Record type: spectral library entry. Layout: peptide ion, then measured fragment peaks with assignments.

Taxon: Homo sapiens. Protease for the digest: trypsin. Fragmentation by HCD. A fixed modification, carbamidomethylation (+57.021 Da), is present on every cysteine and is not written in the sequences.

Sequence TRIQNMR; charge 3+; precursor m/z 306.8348
241.129 [1.00] b2-NH3
137.116 [0.83]
258.155 [0.81] b2
175.118 [0.46] y1
420.201 [0.41] y3
531.232 [0.39] y4-NH3
514.206 [0.37]
388.265 [0.29]
101.071 [0.23] immonium Q
405.211 [0.22]
223.118 [0.22]
234.168 [0.22]
403.174 [0.20] y3-NH3
252.179 [0.17]
199.107 [0.16]
112.087 [0.16] immonium R-NH3
141.102 [0.16]
240.182 [0.16]
400.712 [0.15] y6-NH3++
169.097 [0.15]
371.239 [0.15] b3
240.145 [0.14] b2-H2O
251.635 [0.14]
284.645 [0.14]
158.092 [0.13] y1-NH3
138.066 [0.13]
185.127 [0.13]
502.263 [0.13]
169.576 [0.12]
155.127 [0.12]
233.605 [0.12]
104.053 [0.12] immonium M
431.169 [0.11]
258.192 [0.11]
343.244 [0.11] a3
499.294 [0.11] b4
115.086 [0.10]
392.199 [0.10]
110.071 [0.10]
198.949 [0.10]
289.132 [0.09] y2-NH3
242.148 [0.09]
409.225 [0.09] y6++
548.259 [0.08] y4
137.103 [0.08]
387.185 [0.08]
136.075 [0.08]
320.164 [0.08]
214.129 [0.07]
194.637 [0.07]
370.254 [0.07]
120.081 [0.07]
264.097 [0.07]
175.110 [0.07]
129.102 [0.07]
116.071 [0.07]
205.120 [0.06]
498.318 [0.06]
337.234 [0.06]
101.017 [0.06]
568.283 [0.06]
129.066 [0.06]
174.069 [0.06]
169.133 [0.05]
197.103 [0.05]
471.302 [0.05] a4
316.142 [0.05]
491.353 [0.05]
484.300 [0.05]
287.217 [0.05]
386.147 [0.05]
233.128 [0.05]
596.280 [0.05]
397.278 [0.05]
227.101 [0.05]
181.096 [0.05]
170.092 [0.04]
164.070 [0.04]
185.103 [0.04]
563.329 [0.04]
157.108 [0.04] y1-H2O
485.341 [0.04]
500.267 [0.04]
188.048 [0.04]
201.126 [0.04]
147.116 [0.04]
216.043 [0.04]
131.118 [0.04]
129.581 [0.04] b2++
331.221 [0.04]
353.228 [0.04] b3-H2O
230.112 [0.04]
313.150 [0.03]
243.174 [0.03]
639.320 [0.03]
388.289 [0.02]
218.095 [0.02]
516.323 [0.02]
272.162 [0.02]
281.123 [0.02]
P(correct): 0.95

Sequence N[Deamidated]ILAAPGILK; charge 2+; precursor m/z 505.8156
201.124 [1.00] a2
527.357 [0.51] y5
669.430 [0.43] y7
782.514 [0.42] y8
229.119 [0.38] b2
598.394 [0.31] y6
268.166 [0.11] internal PGI
342.203 [0.09] b3
185.129 [0.09] internal LA
381.250 [0.08] internal PGIL
260.197 [0.07] y2
523.325 [0.07]
157.134 [0.05] internal LA-CO
200.140 [0.05]
410.241 [0.05]
353.255 [0.04]
183.113 [0.04]
173.129 [0.04]
156.102 [0.04]
155.082 [0.04] internal PG
141.103 [0.04]
495.329 [0.03]
240.171 [0.03]
452.288 [0.03]
509.348 [0.03]
339.203 [0.03] internal APGI
311.208 [0.03]
147.113 [0.03] y1
413.240 [0.02] b4
430.303 [0.02] y4
580.383 [0.02]
636.407 [0.02]
120.081 [0.02]
129.103 [0.02] y1-H2O
256.167 [0.02] internal LAA
297.153 [0.02]
391.762 [0.02] y8++
424.294 [0.02]
228.135 [0.02]
399.260 [0.01]
351.202 [0.01]
136.076 [0.01]
373.281 [0.01] y3
242.187 [0.01] y2-H2O
199.181 [0.01]
175.120 [0.01]
765.390 [0.01]
371.193 [0.01]
607.615 [0.01]
226.119 [0.01] internal APG
264.181 [0.01] y5++
172.109 [0.01]
300.156 [0.01]
P(correct): 0.99

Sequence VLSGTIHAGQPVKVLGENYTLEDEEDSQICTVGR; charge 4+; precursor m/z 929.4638
592.288 [1.00] y5
232.141 [0.92] y2
705.372 [0.62] y6
185.165 [0.49] a2
432.257 [0.47] y4
920.463 [0.38] y8
964.522 [0.37] b10
1035.490 [0.34] y9
136.076 [0.29] immonium Y
245.077 [0.25] internal ED
331.209 [0.25] y3
213.160 [0.24] b2
175.119 [0.20] y1
833.431 [0.20] y7
1160.643 [0.19] b12
1164.532 [0.16] y10
102.056 [0.15] immonium E
1024.556 [0.14] b20-H2O++ isotope
356.109 [0.14] internal EDE-H2O
216.098 [0.13] internal SQ
227.067 [0.13] internal ED-H2O
374.120 [0.13] internal EDE
129.103 [0.13]
779.444 [0.12] b8
708.403 [0.12] b7
901.001 [0.12] b18++
215.139 [0.12] internal TI
187.144 [0.11] internal TI-CO
215.114 [0.10] y2-NH3
752.363 [0.10]
241.082 [0.10] internal EE-H2O
1408.601 [0.09] y12
217.082 [0.09] internal ED-CO
101.072 [0.09] immonium Q
1024.056 [0.09] b20-H2O++
1033.561 [0.08] b20++ isotope
361.152 [0.08] internal CTV
158.092 [0.08] y1-NH3
982.534 [0.07] b19++
917.979 [0.07]
836.462 [0.07] b9
110.072 [0.07] immonium H
243.134 [0.07] internal LE
358.161 [0.07] internal LED
948.494 [0.07]
575.263 [0.07] y5-NH3
816.404 [0.06] y7-NH3
1293.577 [0.06] y11
313.114 [0.06] internal DSQ-H2O
1033.062 [0.06] b20++
394.183 [0.06] internal HAGQ
1288.734 [0.06] b13
259.093 [0.06] internal EE
751.447 [0.06] a8
301.115 [0.06] internal GEN
440.252 [0.06] b5-H2O
181.061 [0.06]
694.407 [0.06] b14++
197.129 [0.06] internal PV
199.072 [0.05]
133.043 [0.05] immonium C(cam)
198.088 [0.05] internal SQ-H2O
338.099 [0.05]
203.066 [0.05] internal DS
331.124 [0.05] internal DSQ
680.412 [0.05] a7
1154.628 [0.04]
1211.650 [0.04]
837.476 [0.04]
974.517 [0.04]
296.088 [0.04]
185.056 [0.04] internal DS-H2O
496.252 [0.04]
1177.674 [0.04]
130.051 [0.04]
489.151 [0.04]
244.073 [0.04]
169.134 [0.04] internal PV-CO
172.108 [0.04]
853.498 [0.04]
214.160 [0.04]
343.142 [0.04] internal CTV-H2O
1018.459 [0.04] y9-NH3
458.264 [0.04] b5
187.072 [0.04] internal GE
750.949 [0.04] b15++
278.114 [0.04] internal NY
341.183 [0.04]
1537.643 [0.04] y13
909.459 [0.04]
660.297 [0.04]
1089.595 [0.04] b21++
442.157 [0.04]
424.144 [0.04]
903.447 [0.04]
314.096 [0.04]
553.337 [0.04] b6-H2O
201.124 [0.04] internal LS
262.085 [0.03] internal CT
1132.650 [0.03] a12
P(correct): 0.99

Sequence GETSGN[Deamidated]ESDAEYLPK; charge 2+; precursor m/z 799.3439
244.165 [1.00] y2
706.314 [0.76] y13++
790.339 [0.67] precursor-H2O++
675.839 [0.56]
922.453 [0.53] y8
1223.548 [0.50] y11
357.248 [0.48] y3
294.951 [0.39]
187.071 [0.34] b2
1051.501 [0.33] y9
655.788 [0.22] y12++
1166.508 [0.20] y10
404.043 [0.18]
705.817 [0.18]
288.119 [0.17] b3
520.312 [0.17] y4
1311.584 [0.17] y12 isotope
1310.580 [0.17] y12
697.808 [0.17] y13-NH3++
633.809 [0.16]
1354.512 [0.15] b13
835.419 [0.15] y7
909.053 [0.13]
908.875 [0.13]
357.140 [0.13] b4-H2O
782.337 [0.12]
617.946 [0.10]
226.154 [0.08] y2-H2O
228.100 [0.08]
595.066 [0.08]
145.769 [0.07]
191.333 [0.06]
183.774 [0.06]
188.825 [0.06]
P(correct): 0.99